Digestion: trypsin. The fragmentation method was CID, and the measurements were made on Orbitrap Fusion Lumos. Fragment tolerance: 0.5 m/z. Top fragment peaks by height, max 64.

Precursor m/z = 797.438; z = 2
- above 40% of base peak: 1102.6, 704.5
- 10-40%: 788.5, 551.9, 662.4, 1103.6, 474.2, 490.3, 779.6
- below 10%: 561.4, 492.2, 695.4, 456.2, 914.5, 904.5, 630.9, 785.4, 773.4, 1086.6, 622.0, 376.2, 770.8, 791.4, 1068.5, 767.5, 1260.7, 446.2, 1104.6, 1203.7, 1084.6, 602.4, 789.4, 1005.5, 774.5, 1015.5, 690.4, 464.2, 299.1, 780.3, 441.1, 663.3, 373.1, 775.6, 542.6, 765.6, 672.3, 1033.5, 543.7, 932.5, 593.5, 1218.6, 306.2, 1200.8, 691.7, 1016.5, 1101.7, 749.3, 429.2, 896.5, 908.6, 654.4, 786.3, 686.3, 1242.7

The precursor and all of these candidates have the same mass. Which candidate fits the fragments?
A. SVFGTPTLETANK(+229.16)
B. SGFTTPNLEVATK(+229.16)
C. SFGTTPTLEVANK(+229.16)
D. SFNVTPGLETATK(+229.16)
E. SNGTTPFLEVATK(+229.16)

Candidate A. For the b and y ions, the match counts are 20 for A, 2 for B, 7 for C, 3 for D and 2 for E.

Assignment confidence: firm, 99%
Ion assignments: 376.2 y1; 490.3 y2; 561.4 y3; 662.4 y4; 791.4 y5; 904.5 y6; 1102.6 y8; 551.9 y8²⁺; 1203.7 y9; 602.4 y9²⁺; 1260.7 y10; 630.9 y10²⁺; 704.5 y11²⁺; 492.2 b5; 690.4 b7; 932.5 b9; 1033.5 b10; 1104.6 b11; 1218.6 b12; 773.4 y5-H2O; 1084.6 y8-H2O; 1242.7 y10-H2O; 695.4 y11-H2O²⁺; 373.1 b4-H2O; 474.2 b5-H2O; 672.3 b7-H2O; 785.4 b8-H2O; 914.5 b9-H2O; 1015.5 b10-H2O; 1086.6 b11-H2O; 306.2 a3; 464.2 a5; 788.5 p-H2O²⁺; 663.3 y4 13C; 774.5 y5-H2O 13C; 786.3 b8-H2O 13C; 1103.6 y8 13C